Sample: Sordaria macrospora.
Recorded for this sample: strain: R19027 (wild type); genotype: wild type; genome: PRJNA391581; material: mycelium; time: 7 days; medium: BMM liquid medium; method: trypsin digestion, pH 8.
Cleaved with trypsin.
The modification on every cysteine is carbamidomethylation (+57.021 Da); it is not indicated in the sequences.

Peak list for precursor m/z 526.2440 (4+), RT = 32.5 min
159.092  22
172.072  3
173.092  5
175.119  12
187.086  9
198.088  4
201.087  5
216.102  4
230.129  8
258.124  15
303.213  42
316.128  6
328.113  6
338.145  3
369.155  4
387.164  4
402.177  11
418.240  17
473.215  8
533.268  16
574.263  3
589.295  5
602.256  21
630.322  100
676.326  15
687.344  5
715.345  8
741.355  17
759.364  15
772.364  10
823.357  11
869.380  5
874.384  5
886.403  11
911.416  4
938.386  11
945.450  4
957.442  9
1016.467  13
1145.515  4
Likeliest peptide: TYHAEIGNAEAWEPN(deam)DKR, probability 99%
Molecular formula: C91H132N26O32
Theoretical neutral mass: 2100.9501 Da
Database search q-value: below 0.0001
Observed mass: 2100.947 Da
Residues the ladder does not order: T1-H3
Peak annotations:
- 159.092: W immonium
- 172.072: GN internal
- 173.092: AE-28 internal
- 175.119: y1
- 201.087: AE internal
- 230.129: AW-28 internal
- 258.124: AW internal
- 303.213: y2
- 316.128: WE internal
- 328.113: PN(deam)D internal
- 338.145: HAE internal
- 369.155: EAW-18 internal
- 387.164: EAW internal
- 402.177: b3
- 418.240: y3
- 473.215: b4
- 533.268: y4
- 574.263: a5
- 602.256: b5
- 630.322: y5
- 687.344: a6
- 715.345: b6
- 741.355: y6-18
- 759.364: y6
- 772.364: b7
- 869.380: b8-17
- 886.403: b8
- 945.450: y7
- 957.442: b9
- 1016.467: y8
- 1145.515: y9